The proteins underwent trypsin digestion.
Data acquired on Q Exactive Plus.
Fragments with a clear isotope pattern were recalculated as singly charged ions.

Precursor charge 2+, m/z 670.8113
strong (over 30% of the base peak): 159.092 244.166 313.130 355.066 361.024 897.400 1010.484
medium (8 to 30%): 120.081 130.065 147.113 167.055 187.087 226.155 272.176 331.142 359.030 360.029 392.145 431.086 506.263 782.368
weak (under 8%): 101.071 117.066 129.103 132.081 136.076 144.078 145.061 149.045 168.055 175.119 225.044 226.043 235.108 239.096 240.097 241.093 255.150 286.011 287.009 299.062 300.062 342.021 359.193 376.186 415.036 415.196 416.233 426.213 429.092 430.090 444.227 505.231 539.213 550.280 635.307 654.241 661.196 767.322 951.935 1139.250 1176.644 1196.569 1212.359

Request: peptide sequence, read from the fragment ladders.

The uncharged mass of the precursor at m/z 670.8113 (2+) is 1339.608 Da.

y ladder as read from the C-terminus, with water plus a proton (19.018) as the base:
y1 147.113: +128.095 = K
y2 244.166: +97.053 = P
y3 359.193: +115.027 = D
y4 506.263: +147.070 = F
y5 635.307: +129.044 = E
y6 782.368: +147.061 = F
y7 897.400: +115.032 = D
y8 1010.484: +113.084 = L/I
y9 1196.569: +186.085 = W
From the last y ion up to MH+: 144.05 = a gap, perhaps G + S

Here is the b series, read from the N-terminus and starting from a proton (1.007):
b2 145.061: +144.054 = a gap, perhaps G + S
b3 331.142: +186.081 = W
b4 444.227: +113.085 = L/I

Partial sequence: <144.054>WLDFEFDPK. Each L may be isoleucine.

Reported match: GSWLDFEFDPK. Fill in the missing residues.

GS weighs 144.053, for the gap of 144.054.
The whole peptide comes to 1339.608 Da, against 1339.608 measured.

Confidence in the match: 99%
Identified fragments:
- a(2), 117.07
- imm(F), 120.08
- y(1)-H2O, 129.10
- b(2), 145.06
- y(1), 147.11
- imm(W), 159.09
- y(2)-H2O, 226.16
- y(2), 244.17
- b(3)-H2O, 313.13
- b(3), 331.14
- y(3), 359.19
- int(LDF), 376.19
- int(DFE), 392.15
- int(WLD), 415.20
- a(4), 416.23
- b(4)-H2O, 426.21
- b(4), 444.23
- int(LDFE), 505.23
- y(4), 506.26
- int(DFEF), 539.21
- y(5), 635.31
- y(6), 782.37
- y(7), 897.40
- y(8), 1010.48
- y(9), 1196.57